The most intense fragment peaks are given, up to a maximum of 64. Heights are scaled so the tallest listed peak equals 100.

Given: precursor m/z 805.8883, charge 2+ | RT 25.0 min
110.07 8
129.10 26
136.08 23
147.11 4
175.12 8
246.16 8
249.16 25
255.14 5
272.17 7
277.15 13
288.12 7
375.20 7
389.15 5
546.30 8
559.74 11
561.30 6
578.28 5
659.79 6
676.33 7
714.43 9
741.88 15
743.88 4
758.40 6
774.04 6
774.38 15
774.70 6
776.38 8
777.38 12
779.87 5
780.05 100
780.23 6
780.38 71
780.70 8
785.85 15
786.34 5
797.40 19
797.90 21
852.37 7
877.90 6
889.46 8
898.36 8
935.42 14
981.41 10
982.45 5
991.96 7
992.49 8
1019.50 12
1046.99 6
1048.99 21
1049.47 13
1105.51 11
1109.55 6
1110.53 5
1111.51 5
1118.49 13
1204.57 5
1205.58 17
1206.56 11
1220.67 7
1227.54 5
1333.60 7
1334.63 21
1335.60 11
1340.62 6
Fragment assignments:
175.12	y1+ +R
776.38	y6+
889.46	y7+ +L
1204.57	y10+ +GEE
277.15	b2+ +YL
249.16	a2+
136.08	imm Y
777.38	y6+ M+1
Putative IDs: {"YLEGEELTEEEIR isolated at M+1": "90%"}
Modified residues: none; Molecular formula: C69H108N16O28; Calculated mass: 1608.7519 Da; Intensity explained: 13%; Neutral mass: 1609.762 Da (M+1 peak); Residues the ladder does not order: Y1-L2, G4-E6, T8-I12

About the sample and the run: Source species: Acididesulfobacillus acetoxydans. Digest: trypsin. Recorded with HCD fragmentation (instrument: Orbitrap Exploris 480).